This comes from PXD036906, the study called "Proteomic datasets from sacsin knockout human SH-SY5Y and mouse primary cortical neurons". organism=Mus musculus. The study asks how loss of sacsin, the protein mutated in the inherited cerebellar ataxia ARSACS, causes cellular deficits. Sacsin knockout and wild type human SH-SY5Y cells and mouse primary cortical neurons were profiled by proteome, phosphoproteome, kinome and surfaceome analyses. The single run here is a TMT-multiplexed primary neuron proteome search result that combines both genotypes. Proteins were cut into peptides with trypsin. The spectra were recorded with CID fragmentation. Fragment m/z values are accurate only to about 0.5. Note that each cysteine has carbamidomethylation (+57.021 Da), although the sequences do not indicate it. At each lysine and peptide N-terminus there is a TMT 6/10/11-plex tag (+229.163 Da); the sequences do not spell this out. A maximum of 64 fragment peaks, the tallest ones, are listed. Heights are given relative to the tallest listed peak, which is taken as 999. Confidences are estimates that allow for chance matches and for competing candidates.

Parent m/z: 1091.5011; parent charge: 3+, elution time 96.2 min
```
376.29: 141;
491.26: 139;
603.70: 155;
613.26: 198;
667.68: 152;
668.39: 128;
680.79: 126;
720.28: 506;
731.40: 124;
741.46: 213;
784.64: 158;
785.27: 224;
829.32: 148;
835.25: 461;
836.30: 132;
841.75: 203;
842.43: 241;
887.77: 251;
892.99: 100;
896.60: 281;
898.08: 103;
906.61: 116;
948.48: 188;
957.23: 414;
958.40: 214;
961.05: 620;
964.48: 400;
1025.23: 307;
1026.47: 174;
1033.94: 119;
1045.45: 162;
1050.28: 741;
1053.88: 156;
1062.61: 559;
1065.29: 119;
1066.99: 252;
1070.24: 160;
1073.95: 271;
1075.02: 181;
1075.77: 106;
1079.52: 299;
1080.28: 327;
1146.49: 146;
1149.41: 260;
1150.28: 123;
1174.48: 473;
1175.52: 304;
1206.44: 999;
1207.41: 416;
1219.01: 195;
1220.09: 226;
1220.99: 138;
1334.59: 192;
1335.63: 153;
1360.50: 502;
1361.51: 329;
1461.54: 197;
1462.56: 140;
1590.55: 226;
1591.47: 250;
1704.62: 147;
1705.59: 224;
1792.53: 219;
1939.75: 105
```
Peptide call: AVNVSEESEWTENSFQGGQEDGGDDK
P(correct): 99%
Modifications: only the fixed ones
Backbone bonds with an ion: 17 of 25
Protein: Protein phosphatase 1E (Ppm1e, Q80TL0)
Residues: 491-516
Species: Mus musculus
Fragment ions:
```
376.29: 141 y1+;
491.26: 139 y2+;
603.70: 155 y10++;
613.26: 198 b4+;
667.68: 152 y11++;
668.39: 128 ?;
680.79: 126 b10++;
720.28: 506 y5+;
731.40: 124 b11++;
741.46: 213 y12++;
784.64: 158 ?;
785.27: 224 y13++;
829.32: 148 b6+;
835.25: 461 y6+;
836.30: 132 y6+ 13C;
841.75: 203 y14++;
842.43: 241 ?;
887.77: 251 ?;
892.99: 100 ?;
896.60: 281 b14++;
898.08: 103 ?;
906.61: 116 y15++;
948.48: 188 ?;
957.23: 414 y16++;
958.40: 214 ?;
961.05: 620 b15-H2O++;
964.48: 400 y7+;
1025.23: 307 ?;
1026.47: 174 ?;
1033.94: 119 b16++;
1045.45: 162 b8+;
1050.28: 741 y17++;
1053.88: 156 ?;
1062.61: 559 b17++;
1065.29: 119 ?;
1066.99: 252 ?;
1070.24: 160 ?;
1073.95: 271 ?;
1075.02: 181 ?;
1075.77: 106 ?;
1079.52: 299 ?;
1080.28: 327 ?;
1146.49: 146 ?;
1149.41: 260 y9+;
1150.28: 123 y9+ 13C;
1174.48: 473 b9+;
1175.52: 304 b9+ 13C;
1206.44: 999 y10+;
1207.41: 416 y10+ 13C;
1219.01: 195 ?;
1220.09: 226 ?;
1220.99: 138 ?;
1334.59: 192 y11+;
1335.63: 153 y11+ 13C;
1360.50: 502 b10+;
1361.51: 329 b10+ 13C;
1461.54: 197 b11+;
1462.56: 140 b11+ 13C;
1590.55: 226 b12+;
1591.47: 250 b12+ 13C;
1704.62: 147 b13+;
1705.59: 224 ?;
1792.53: 219 ?;
1939.75: 105 ?
```